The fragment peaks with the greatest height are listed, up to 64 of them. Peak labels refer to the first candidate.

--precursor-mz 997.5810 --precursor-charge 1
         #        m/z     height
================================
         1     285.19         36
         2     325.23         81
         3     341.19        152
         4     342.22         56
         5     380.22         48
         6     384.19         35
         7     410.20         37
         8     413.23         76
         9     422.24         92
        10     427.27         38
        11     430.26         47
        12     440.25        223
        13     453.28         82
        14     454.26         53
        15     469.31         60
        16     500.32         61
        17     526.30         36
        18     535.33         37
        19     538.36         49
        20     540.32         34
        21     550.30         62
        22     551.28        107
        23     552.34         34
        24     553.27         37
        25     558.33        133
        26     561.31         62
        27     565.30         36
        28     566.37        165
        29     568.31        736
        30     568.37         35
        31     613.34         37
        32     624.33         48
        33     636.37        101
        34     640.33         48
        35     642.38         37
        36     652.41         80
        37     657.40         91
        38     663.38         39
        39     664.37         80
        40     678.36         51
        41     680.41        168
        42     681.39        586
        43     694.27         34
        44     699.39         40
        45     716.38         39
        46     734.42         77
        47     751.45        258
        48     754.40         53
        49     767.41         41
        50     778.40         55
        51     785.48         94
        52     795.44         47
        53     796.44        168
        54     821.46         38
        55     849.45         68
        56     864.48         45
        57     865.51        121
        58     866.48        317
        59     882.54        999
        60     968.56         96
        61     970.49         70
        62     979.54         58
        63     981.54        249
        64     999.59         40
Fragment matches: 325.23 internal PKV, 341.19 b3, 422.24 b4-H2O, 430.26 y4, 440.25 b4, 453.28 internal PKVQ, 469.31 internal KVQI, 540.32 a5, 550.30 b5-H2O, 551.28 b5-NH3, 558.33 y5, 566.37 internal PKVQI, 568.31 b5, 657.40 y6, 663.38 b6-H2O, 664.37 b6-NH3, 680.41 internal PKVQIN, 681.39 b6, 778.40 b7-NH3, 785.48 y7, 795.44 b7, 849.45 b8-NH3, 865.51 y8-NH3, 866.48 b8, 882.54 y8, 979.54 p-H2O
Best candidate: DPKVQINAI
Est. probability: 0.99
Not ruled out: none
Mods: none | Precursor mass error: +13.4 ppm | Bonds covered: 8 of 8 | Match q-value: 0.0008 | Organism: Homo sapiens | Measured neutral mass: 996.574 Da | Residues the ladder does not order: none

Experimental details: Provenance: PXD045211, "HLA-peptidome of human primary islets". Taxon: Homo sapiens. The sample: material: pancreatic islets; clinical group: non-diabetic donor; treatment: none (untreated); extract: HLA class I-bound peptides (W6/32 immunoprecipitation). Data were acquired on peptides that had not been treated with a protease. What were the spectra measured on? timsTOF SCP.